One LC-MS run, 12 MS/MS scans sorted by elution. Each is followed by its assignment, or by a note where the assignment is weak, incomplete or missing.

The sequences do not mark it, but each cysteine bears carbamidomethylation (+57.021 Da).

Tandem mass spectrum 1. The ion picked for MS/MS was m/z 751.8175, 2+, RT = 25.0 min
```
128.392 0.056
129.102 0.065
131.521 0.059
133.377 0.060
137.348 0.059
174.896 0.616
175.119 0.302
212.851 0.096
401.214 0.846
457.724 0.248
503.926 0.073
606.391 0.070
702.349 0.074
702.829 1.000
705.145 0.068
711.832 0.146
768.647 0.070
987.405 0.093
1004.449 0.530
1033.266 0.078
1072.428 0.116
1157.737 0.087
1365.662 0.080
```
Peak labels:
| m/z | ion |
|---|---|
| 175.12 | y1 |
| 401.21 | y3 |
| 702.83 | p-H3PO4(2+) |
| 987.41 | b7 |
| 1004.45 | b8-H3PO4 |
Interpretation: RKYQEDS[Phospho]DPER, fairly confident
Precursor error: +0.4 ppm | Intensity explained: 57% | Protein's organism: Homo sapiens | Measured neutral mass: 1501.620 Da

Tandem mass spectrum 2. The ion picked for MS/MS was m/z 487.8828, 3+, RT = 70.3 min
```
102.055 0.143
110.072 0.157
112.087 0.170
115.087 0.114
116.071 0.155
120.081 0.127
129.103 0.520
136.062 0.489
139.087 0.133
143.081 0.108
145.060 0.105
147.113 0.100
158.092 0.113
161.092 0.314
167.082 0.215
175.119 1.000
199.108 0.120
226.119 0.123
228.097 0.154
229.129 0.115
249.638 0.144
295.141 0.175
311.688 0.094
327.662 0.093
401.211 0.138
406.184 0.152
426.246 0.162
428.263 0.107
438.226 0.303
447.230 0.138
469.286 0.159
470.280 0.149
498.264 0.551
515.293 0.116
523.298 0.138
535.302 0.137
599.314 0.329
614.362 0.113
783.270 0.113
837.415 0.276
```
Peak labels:
| m/z | ion |
|---|---|
| 102.06 | imm E |
| 112.09 | imm R-NH3 |
| 158.09 | y1-NH3 |
| 161.09 | a2 |
| 175.12 | y1 |
| 226.12 | int GAP |
| 228.10 | b3-H2O |
| 249.64 | y4(2+) |
| 401.21 | y3 |
| 406.18 | y11(3+) |
| 447.23 | y8-H3PO4(2+) |
| 498.26 | y4 |
| 599.31 | y5 |
Interpretation: TSGAPGS[Phospho]PQTPPER, fairly confident
Precursor error: -2.1 ppm | Intensity explained: 43% | Protein's organism: Homo sapiens | Measured neutral mass: 1460.627 Da

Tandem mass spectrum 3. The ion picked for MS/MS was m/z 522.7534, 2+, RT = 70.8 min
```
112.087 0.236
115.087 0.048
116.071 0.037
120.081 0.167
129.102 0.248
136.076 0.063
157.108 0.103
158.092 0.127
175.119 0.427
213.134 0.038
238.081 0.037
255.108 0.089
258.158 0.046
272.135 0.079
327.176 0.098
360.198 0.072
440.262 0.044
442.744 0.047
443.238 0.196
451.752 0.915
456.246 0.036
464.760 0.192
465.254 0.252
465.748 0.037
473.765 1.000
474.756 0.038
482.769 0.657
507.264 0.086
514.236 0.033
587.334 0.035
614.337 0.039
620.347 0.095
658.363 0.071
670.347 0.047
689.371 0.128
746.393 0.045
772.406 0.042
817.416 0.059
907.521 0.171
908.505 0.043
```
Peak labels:
| m/z | ion |
|---|---|
| 112.09 | imm R-NH3 |
| 120.08 | imm F |
| 157.11 | y1-H2O |
| 158.09 | y1-NH3 |
| 175.12 | y1 |
| 258.16 | b2 |
| 272.14 | y2-NH3 |
| 327.18 | b3-H3PO4 |
| 360.20 | y3 |
| 440.26 | b4-H3PO4 |
| 473.77 | p-H3PO4(2+) |
| 507.26 | y4 |
| 514.24 | p-NH3(2+) |
| 587.33 | b5-H3PO4 |
| 620.35 | y5 |
| 658.36 | b6-H3PO4 |
| 689.37 | y6-H3PO4 |
| 772.41 | b7-H3PO4 |
Interpretation: RTS[Phospho]LFANR, confident
Precursor error: +0.9 ppm | Intensity explained: 46% | Protein's organism: Homo sapiens | Measured neutral mass: 1043.492 Da

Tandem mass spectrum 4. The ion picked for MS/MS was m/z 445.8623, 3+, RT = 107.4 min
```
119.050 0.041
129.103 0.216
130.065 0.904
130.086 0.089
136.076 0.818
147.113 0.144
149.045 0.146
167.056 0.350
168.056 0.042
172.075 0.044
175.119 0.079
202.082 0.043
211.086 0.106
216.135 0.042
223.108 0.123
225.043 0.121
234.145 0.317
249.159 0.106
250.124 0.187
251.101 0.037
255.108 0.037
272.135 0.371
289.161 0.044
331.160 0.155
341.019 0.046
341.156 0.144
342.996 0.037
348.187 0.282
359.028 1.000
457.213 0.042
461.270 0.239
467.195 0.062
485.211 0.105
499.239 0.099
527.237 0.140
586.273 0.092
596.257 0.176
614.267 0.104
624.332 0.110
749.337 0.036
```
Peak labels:
| m/z | ion |
|---|---|
| 129.10 | y1-H2O |
| 130.09 | y1-NH3 |
| 136.08 | imm Y |
| 147.11 | y1 |
| 202.08 | int NS |
| 216.14 | y2-H2O |
| 223.11 | int SY-CO |
| 234.15 | y2 |
| 251.10 | int SY |
| 255.11 | b2-NH3 |
| 272.14 | b2 |
| 331.16 | y3-NH3 |
| 341.16 | b3-H3PO4 |
| 348.19 | y3 |
| 461.27 | y4 |
| 527.24 | b4-H3PO4 |
| 614.27 | b5-H3PO4 |
| 624.33 | y5 |
Interpretation: RDS[Phospho]WSYINSK, fairly confident; else RDSWS[Phospho]YINSK, doubtful
These differ only in where the modification sits.
Precursor error: -0.4 ppm | Intensity explained: 47% | Protein's organism: Homo sapiens | Measured neutral mass: 1334.565 Da

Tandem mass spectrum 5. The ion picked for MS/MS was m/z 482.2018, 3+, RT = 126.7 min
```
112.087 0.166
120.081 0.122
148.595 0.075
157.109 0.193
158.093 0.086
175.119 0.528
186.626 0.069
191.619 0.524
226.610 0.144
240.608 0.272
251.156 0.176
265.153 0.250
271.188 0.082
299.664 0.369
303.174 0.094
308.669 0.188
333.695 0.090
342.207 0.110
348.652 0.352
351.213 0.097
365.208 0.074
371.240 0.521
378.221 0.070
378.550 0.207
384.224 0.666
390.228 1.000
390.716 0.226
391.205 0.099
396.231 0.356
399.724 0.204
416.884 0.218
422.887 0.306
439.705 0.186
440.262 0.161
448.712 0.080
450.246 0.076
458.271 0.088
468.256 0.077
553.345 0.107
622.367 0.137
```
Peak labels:
| m/z | ion |
|---|---|
| 112.09 | imm R-NH3 |
| 157.11 | y1-H2O |
| 158.09 | y1-NH3 |
| 175.12 | y1 |
| 299.66 | y6-H3PO4(2+) |
| 348.65 | y6(2+) |
| 371.24 | y3 |
| 440.26 | y4-H2O |
| 458.27 | y4 |
Interpretation: DMGSRDSAS[Phospho]SVPR, doubtful; else DMGSRDS[Phospho]ASSVPR, doubtful; else DMGS[Phospho]RDSASSVPR, doubtful; else DMGSRDSASS[Phospho]VPR, doubtful
These differ only in where the modification sits.
Protein's organism: Homo sapiens | Measured neutral mass: 1443.584 Da

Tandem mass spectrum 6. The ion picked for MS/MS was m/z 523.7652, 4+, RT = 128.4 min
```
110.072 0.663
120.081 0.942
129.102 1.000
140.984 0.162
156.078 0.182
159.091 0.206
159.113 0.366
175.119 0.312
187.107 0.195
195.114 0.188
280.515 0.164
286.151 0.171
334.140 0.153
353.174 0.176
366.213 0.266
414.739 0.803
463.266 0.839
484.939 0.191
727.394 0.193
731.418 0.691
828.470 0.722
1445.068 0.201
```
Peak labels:
| m/z | ion |
|---|---|
| 120.08 | imm F |
| 159.11 | a2 |
| 175.12 | y1 |
| 187.11 | b2 |
| 195.11 | int PP |
| 366.21 | y6(2+) |
| 414.74 | y7(2+) |
| 463.27 | y8(2+) |
| 731.42 | y6 |
| 828.47 | y7 |
Interpretation: VSTFSGRS[Phospho]PPAPPPYKAPR, tentative; else VSTFS[Phospho]GRSPPAPPPYKAPR, doubtful; else VST[Phospho]FSGRSPPAPPPYKAPR, doubtful
These differ only in where the modification sits.
Protein's organism: Homo sapiens | Measured neutral mass: 2091.032 Da

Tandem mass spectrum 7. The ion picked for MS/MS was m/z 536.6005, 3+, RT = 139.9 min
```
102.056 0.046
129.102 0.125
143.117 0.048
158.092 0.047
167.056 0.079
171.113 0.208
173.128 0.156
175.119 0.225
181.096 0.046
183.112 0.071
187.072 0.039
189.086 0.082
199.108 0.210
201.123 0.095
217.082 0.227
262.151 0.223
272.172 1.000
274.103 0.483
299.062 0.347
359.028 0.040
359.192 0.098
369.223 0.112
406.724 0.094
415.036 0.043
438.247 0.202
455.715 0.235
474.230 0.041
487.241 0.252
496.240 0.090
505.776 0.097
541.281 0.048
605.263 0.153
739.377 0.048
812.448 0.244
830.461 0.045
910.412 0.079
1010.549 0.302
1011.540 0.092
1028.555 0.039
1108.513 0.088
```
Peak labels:
| m/z | ion |
|---|---|
| 102.06 | imm E |
| 143.12 | int GL-CO |
| 158.09 | y1-NH3 |
| 171.11 | int GL |
| 173.13 | a2 |
| 175.12 | y1 |
| 181.10 | int PT-H2O |
| 183.11 | b2-H2O |
| 187.07 | int EG |
| 189.09 | int SE-CO |
| 199.11 | int PT |
| 201.12 | b2 |
| 217.08 | int SE |
| 272.17 | y2 |
| 274.10 | int SEG |
| 406.72 | y7-H3PO4(2+) |
| 455.72 | y7(2+) |
| 505.78 | y9-H3PO4(2+) |
| 812.45 | y7-H3PO4 |
| 910.41 | y7 |
| 1010.55 | y9-H3PO4 |
| 1108.51 | y9 |
Interpretation: ISEGLPTPTKMT[Phospho]PR, leaning; else ISEGLPTPT[Phospho]KMTPR, doubtful
These differ only in where the modification sits.
Protein's organism: Homo sapiens | Measured neutral mass: 1606.780 Da

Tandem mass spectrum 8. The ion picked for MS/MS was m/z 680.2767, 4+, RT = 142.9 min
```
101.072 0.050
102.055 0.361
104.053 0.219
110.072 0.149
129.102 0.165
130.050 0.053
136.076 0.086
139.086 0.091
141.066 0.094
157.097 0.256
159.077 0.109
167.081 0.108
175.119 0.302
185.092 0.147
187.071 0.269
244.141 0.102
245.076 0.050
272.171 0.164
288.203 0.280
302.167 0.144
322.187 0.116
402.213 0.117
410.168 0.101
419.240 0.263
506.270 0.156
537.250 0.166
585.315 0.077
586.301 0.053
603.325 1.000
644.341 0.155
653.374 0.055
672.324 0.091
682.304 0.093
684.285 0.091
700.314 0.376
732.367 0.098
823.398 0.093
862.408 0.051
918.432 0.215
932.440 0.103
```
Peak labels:
| m/z | ion |
|---|---|
| 102.06 | imm E |
| 104.05 | imm M |
| 110.07 | imm H |
| 136.08 | imm Y |
| 141.07 | int GT-H2O |
| 157.10 | int PS-CO |
| 159.08 | int GT |
| 167.08 | int PS-H2O |
| 175.12 | y1 |
| 185.09 | int PS |
| 187.07 | int EG |
| 244.14 | b2 |
| 245.08 | int ED |
| 302.17 | y5(2+) |
| 322.19 | y2 |
| 402.21 | y3-NH3 |
| 419.24 | y3 |
| 506.27 | y4 |
| 537.25 | b5-H3PO4 |
| 585.32 | y5-H2O |
| 586.30 | y5-NH3 |
| 603.33 | y5 |
| 700.31 | b6-H3PO4 |
| 732.37 | y6 |
| 918.43 | y8 |
Interpretation: SRHSS[Phospho]YPAGTEDDEGMGEEPSPFR, doubtful; else SRHS[Phospho]SYPAGTEDDEGMGEEPSPFR, doubtful; else S[Phospho]RHSSYPAGTEDDEGMGEEPSPFR, doubtful; else SRHSSYPAGT[Phospho]EDDEGMGEEPSPFR, doubtful
These differ only in where the modification sits.
Protein's organism: Homo sapiens | Measured neutral mass: 2717.078 Da

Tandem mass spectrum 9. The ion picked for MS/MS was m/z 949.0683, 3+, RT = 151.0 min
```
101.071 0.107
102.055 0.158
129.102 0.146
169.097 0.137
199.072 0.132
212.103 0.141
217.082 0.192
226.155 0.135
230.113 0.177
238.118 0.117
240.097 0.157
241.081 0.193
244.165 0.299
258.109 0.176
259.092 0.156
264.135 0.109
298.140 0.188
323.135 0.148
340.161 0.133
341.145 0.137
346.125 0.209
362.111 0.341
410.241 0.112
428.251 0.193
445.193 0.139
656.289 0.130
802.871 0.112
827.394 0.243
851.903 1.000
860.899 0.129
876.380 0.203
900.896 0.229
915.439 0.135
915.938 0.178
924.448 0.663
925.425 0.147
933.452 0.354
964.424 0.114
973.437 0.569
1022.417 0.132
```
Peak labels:
| m/z | ion |
|---|---|
| 101.07 | imm Q |
| 102.06 | imm E |
| 129.10 | y1-H2O |
| 169.10 | b2-H2O |
| 226.16 | y2-H2O |
| 244.17 | y2 |
| 298.14 | b3-H2O |
| 346.13 | int SEE |
| 362.11 | int PPS[Phospho] |
| 410.24 | y4-H2O |
| 428.25 | y4 |
| 445.19 | b4 |
| 656.29 | b6-H2O |
| 876.38 | y18-H3PO4(2+) |
| 973.44 | y20-H3PO4(2+) |
| 1022.42 | y20(2+) |
Interpretation: VSEEQTQPPS[Phospho]PAGAGMSTAMGRS[Phospho]PSPK, doubtful; else VSEEQTQPPS[Phospho]PAGAGMSTAMGRSPS[Phospho]PK, doubtful
These differ only in where the modification sits.
Measured neutral mass: 2844.183 Da

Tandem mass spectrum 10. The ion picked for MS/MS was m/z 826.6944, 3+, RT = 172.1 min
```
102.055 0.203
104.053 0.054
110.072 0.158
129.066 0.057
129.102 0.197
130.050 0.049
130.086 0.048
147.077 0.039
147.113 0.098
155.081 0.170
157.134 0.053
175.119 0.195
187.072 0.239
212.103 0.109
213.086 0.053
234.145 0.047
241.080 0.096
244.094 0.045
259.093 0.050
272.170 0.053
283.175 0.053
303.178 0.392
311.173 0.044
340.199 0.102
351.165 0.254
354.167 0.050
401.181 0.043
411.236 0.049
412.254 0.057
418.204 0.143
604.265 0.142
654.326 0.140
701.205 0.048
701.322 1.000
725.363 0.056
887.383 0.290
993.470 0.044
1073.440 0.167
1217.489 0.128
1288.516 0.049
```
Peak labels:
| m/z | ion |
|---|---|
| 102.06 | imm E |
| 104.05 | imm M |
| 129.07 | int AG |
| 155.08 | int PG |
| 175.12 | y1 |
| 187.07 | int GE |
| 212.10 | int GPG |
| 244.09 | int GEG |
| 303.18 | y3 |
| 311.17 | int PGGV |
| 351.17 | y7(2+) |
| 401.18 | b4-H3PO4 |
| 418.20 | y4 |
| 604.27 | y6 |
| 654.33 | b7-H3PO4 |
| 701.32 | y7 |
| 725.36 | b8-H3PO4 |
| 887.38 | y9 |
| 993.47 | b12-H3PO4 |
| 1073.44 | y11 |
| 1217.49 | y13 |
| 1288.52 | y14 |
Interpretation: MSIS[Phospho]PGVAGPGGVAGSGEGEPGEDAGR, leaning; else MS[Phospho]ISPGVAGPGGVAGSGEGEPGEDAGR, doubtful
These differ only in where the modification sits.
Protein's organism: Homo sapiens | Measured neutral mass: 2477.061 Da

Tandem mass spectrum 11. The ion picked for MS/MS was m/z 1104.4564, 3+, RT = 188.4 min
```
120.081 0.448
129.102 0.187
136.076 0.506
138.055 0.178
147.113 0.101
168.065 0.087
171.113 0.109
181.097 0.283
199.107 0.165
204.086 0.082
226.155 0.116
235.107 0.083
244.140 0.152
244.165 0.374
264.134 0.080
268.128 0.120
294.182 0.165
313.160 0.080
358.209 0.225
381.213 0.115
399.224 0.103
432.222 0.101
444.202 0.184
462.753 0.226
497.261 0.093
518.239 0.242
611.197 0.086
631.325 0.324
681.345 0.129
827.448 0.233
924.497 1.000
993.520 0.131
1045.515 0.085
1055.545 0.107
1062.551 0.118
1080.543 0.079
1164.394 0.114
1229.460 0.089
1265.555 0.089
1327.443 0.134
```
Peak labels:
| m/z | ion |
|---|---|
| 120.08 | imm F |
| 129.10 | y1-H2O |
| 136.08 | imm Y |
| 147.11 | y1 |
| 171.11 | int PT-CO |
| 181.10 | int PT-H2O |
| 199.11 | int PT |
| 226.16 | y2-H2O |
| 235.11 | int FS |
| 244.14 | b2 |
| 244.17 | y2 |
| 294.18 | int PPV |
| 313.16 | b3-H3PO4 |
| 358.21 | y3 |
| 399.22 | int SPTL |
| 444.20 | b4-H3PO4 |
| 462.75 | y8(2+) |
| 497.26 | y9-H3PO4(2+) |
| 518.24 | y4 |
| 611.20 | b5-H2O |
| 631.33 | y5 |
| 827.45 | y7 |
| 924.50 | y8 |
| 993.52 | y9-H3PO4 |
| 1080.54 | y10-H3PO4 |
| 1164.39 | b11 |
| 1229.46 | b12-H3PO4 |
| 1265.56 | y11 |
| 1327.44 | b12 |
Interpretation: RSS[Phospho]MSSCGSSGYFSSSPTLSSS[Phospho]PPVLCNPK, tentative; else RS[Phospho]SMSSCGSSGYFSSSPTLSSS[Phospho]PPVLCNPK, doubtful
These differ only in where the modification sits.
Measured neutral mass: 3310.347 Da

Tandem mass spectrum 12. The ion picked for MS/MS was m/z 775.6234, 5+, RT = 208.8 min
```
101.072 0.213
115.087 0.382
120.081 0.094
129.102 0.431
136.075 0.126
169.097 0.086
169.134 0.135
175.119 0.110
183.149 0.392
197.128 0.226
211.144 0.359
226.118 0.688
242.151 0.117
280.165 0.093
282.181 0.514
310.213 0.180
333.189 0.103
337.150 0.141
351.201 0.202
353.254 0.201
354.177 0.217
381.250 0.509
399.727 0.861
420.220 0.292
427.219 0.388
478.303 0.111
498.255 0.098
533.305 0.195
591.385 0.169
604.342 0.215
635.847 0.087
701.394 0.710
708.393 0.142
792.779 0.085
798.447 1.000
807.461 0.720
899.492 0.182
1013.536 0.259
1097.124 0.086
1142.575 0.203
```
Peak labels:
| m/z | ion |
|---|---|
| 101.07 | imm Q |
| 169.10 | int AP |
| 169.13 | a2 |
| 175.12 | y1 |
| 183.15 | int PL-CO |
| 197.13 | b2 |
| 211.14 | int PL |
| 226.12 | int PQ |
| 242.15 | int QL |
| 282.18 | int PLA |
| 310.21 | b3 |
| 333.19 | y3 |
| 351.20 | y7(2+) |
| 353.25 | a4 |
| 354.18 | int PQQ |
| 381.25 | b4 |
| 399.73 | y8(2+) |
| 420.22 | y4 |
| 427.22 | int PITD |
| 478.30 | b5 |
| 533.31 | y5 |
| 591.39 | b6 |
| 604.34 | y6 |
| 635.85 | y12(2+) |
| 701.39 | y7 |
| 798.45 | y8 |
| 807.46 | b8 |
| 899.49 | y9 |
| 1013.54 | y10 |
| 1097.12 | y21(2+) |
| 1142.58 | y11 |
Interpretation: VPLAPITDPQQLQLS[Phospho]PLKGLSLVDKENTPPALSGTR, fairly confident
Precursor error: +4.0 ppm | Intensity explained: 86% | Protein's organism: Homo sapiens | Measured neutral mass: 3873.081 Da

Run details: Organism: Homo sapiens. Conditions of this sample: health: multiple myeloma; strain: MM.1S; extract: phosphopeptide enrichment (Fe3+-IMAC). Proteins were digested with trypsin. MS instrument: Q Exactive Plus | fragmentation: HCD.